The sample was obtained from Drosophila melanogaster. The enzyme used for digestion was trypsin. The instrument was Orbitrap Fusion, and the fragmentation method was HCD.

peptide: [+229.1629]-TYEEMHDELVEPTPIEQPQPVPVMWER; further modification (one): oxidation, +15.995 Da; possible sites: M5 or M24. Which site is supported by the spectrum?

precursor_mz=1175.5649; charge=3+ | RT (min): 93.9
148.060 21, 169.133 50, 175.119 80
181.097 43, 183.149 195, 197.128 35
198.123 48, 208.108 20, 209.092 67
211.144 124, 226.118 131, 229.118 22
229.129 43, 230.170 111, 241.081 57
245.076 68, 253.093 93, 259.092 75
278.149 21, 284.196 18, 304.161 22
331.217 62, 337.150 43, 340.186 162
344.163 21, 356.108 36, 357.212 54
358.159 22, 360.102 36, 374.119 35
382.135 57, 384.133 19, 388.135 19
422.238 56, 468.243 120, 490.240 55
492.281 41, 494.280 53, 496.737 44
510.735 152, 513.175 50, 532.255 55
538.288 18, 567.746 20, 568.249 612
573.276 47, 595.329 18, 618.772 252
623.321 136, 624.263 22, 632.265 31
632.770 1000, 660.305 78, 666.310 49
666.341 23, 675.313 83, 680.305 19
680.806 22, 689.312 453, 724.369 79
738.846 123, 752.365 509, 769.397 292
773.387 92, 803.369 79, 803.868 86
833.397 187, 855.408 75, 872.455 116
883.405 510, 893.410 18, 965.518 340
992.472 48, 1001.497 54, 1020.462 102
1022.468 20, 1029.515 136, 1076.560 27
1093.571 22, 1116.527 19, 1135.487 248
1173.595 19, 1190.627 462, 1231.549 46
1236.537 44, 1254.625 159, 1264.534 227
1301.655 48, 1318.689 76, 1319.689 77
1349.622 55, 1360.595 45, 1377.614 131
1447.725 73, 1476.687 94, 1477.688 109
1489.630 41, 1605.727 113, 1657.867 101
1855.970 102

Position of the modification: M24. Written out: [+229.1629]-TYEEMHDELVEPTPIEQPQPVPVM[+15.9949]WER. The site that agrees with b7++ at 568.249, b8++ at 632.770 and b5+ at 883.405 is M24 and not M5.

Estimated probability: 99%
Annotated peaks: 169.133 [int PV-CO], 175.119 [y1+], 183.149 [int PI-CO], 197.128 [int PV], 198.123 [int QP-CO], 211.144 [int PI], 226.118 [int QP], 229.118 [int VE], 230.170 [cleaved tag], 241.081 [int EE-H2O], 245.076 [int DE], 253.093 [int HD], 259.092 [int EE], 304.161 [y2+], 331.217 [b1+], 340.186 [int PIE], 344.163 [int PVM[+15.9949]], 358.159 [int DEL], 382.135 [int HDE], 384.133 [int MHD], 422.238 [int PQPV], 468.243 [int PIEQ], 490.240 [y3+], 494.280 [b2+], 510.735 [b6++], 513.175 [int EMHD], 538.288 [int PTPIE], 568.249 [b7++], 573.276 [y4-CH4SO+], 595.329 [a3+], 623.321 [b3+], 632.770 [b8++], 666.341 [int PTPIEQ], 680.305 [b9-H2O++], 680.806 [b9-H2O++ isotope], 689.312 [b9++], 724.369 [a4+], 738.846 [b10++], 752.365 [b4+], 769.397 [y6-CH4SO+], 803.369 [b11++], 803.868 [b11++ isotope], 833.397 [y6+], 855.408 [a5+], 883.405 [b5+], 893.410 [b13-H2O++], 965.518 [y8-CH4SO+], 992.472 [a6+], 1020.462 [b6+], 1029.515 [y8+], 1093.571 [y9-CH4SO+], 1135.487 [b7+], 1190.627 [y10-CH4SO+], 1236.537 [a8+], 1254.625 [y10+], 1264.534 [b8+], 1318.689 [y11-CH4SO+], 1319.689 [y11-CH4SO+ isotope], 1349.622 [a9+], 1377.614 [b9+], 1447.725 [y12-CH4SO+], 1476.687 [b10+], 1477.688 [b10+ isotope], 1605.727 [b11+], 1657.867 [y14-CH4SO+], 1855.970 [y16-CH4SO+]